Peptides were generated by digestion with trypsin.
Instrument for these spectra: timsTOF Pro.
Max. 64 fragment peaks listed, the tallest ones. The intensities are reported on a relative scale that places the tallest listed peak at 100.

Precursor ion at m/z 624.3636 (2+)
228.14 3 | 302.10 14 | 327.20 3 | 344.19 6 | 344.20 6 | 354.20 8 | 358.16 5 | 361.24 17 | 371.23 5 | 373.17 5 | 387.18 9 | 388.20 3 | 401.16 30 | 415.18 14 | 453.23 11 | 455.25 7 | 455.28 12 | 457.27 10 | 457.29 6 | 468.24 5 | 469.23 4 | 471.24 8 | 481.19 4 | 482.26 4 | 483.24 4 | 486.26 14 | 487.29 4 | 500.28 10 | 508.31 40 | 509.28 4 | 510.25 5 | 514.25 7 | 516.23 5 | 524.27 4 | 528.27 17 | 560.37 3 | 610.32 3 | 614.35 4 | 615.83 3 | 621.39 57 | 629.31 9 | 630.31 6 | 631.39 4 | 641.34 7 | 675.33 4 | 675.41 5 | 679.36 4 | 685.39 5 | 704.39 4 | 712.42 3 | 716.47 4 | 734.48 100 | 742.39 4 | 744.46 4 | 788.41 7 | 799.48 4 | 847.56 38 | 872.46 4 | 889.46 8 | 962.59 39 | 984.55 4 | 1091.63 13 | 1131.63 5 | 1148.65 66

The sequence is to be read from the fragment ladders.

Neutral precursor mass: 1246.713 Da, from m/z 624.3636 at charge 2+.

y series read C-terminus first; origin at water plus a proton (19.018):
y ion 361.24: +342.22 = an unread stretch
y ion 508.31: +147.07 = F
y ion 621.39: +113.08 = L/I
y ion 734.48: +113.09 = L/I
y ion 847.56: +113.08 = L/I
y ion 962.59: +115.03 = D
y ion 1091.63: +129.04 = E
y ion 1148.65: +57.02 = G
From the final y ion to the whole peptide (MH+): 99.07 = V

b series (read from the N-terminus; start 1.007, a proton):
b ion 401.16: +400.15 = an unread stretch
b ion 514.25: +113.09 = L/I

Putting the steps together: VGEDLLLF<gap 342.22>. This is not a full sequence. L stands for leucine or isoleucine, which have the same mass.

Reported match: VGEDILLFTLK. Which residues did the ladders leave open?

Gap 342.22 -> TLK (342.227)
Whole peptide: calculated 1246.717 Da, measured 1246.713.

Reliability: 99%
Matched peaks:
int. GED 302.10
int. EDI 358.16
y3 361.24
a4 373.17
b4 401.16
int. GEDI 415.18
int. DILL 455.28
int. EDIL 471.24
a5 486.26
y4 508.31
b5 514.25
y5 621.39
y6-H2O 716.47
y6 734.48
y7 847.56
y8 962.59
y9 1091.63
y10-NH3 1131.63
y10 1148.65